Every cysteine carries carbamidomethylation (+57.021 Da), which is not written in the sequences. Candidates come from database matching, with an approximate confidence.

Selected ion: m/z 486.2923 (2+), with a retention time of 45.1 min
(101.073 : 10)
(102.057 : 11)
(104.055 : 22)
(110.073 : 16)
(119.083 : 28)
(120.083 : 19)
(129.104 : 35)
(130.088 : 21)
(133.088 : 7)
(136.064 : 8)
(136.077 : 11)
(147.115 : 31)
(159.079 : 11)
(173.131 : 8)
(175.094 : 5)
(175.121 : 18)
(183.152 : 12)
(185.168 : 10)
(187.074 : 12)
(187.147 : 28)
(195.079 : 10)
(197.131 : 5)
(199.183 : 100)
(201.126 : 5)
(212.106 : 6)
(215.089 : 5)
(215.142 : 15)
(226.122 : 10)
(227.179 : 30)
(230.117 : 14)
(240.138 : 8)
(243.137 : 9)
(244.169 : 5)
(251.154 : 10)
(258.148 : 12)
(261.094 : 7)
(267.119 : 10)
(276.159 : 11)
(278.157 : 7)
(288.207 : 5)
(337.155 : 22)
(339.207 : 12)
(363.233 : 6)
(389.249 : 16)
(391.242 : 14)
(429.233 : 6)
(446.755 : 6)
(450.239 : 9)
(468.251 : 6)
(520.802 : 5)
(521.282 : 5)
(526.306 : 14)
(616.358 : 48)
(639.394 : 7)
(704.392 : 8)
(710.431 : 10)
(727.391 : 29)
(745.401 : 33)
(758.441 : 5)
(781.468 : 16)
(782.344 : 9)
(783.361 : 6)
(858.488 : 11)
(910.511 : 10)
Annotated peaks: 147.115: y1 +K, 278.157: y2 +M, 391.242: y3 +L, 616.358: y5 +PQ, 745.401: y6 +E, 858.488: y7 +I, 227.179: b2 +LI, 129.104: y1-H2O, 130.088: y1-NH3, 727.391: y6-H2O, 199.183: a2, 339.207: int. PQL, 468.251: int. IEPQ, 101.073: immonium Q, 102.057: immonium E, 104.055: immonium M
Top candidate: LIEPQLMK [99%]
Modifications: none
Monoisotopic mass: 970.5521 Da
Matched intensity: 46%
Backbone bonds with an ion: 6 of 7
Protein: Penicillin-binding transpeptidase domain-containing protein (BTBSAS_150067, A0A1D2KUQ2)
Protein positions: 489-496
Taxon: Brochothrix thermosphacta
Measured neutral mass: 970.570 Da
Order taken from the database: P4-Q5

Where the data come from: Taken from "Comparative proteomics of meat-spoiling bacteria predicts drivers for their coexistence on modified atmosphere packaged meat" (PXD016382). Experimental condition: material: bacterial cells; medium: meat simulation medium; time: exponential growth phase. Proteolysis: trypsin. Spectra from Q Exactive HF-X, fragmentation method HCD.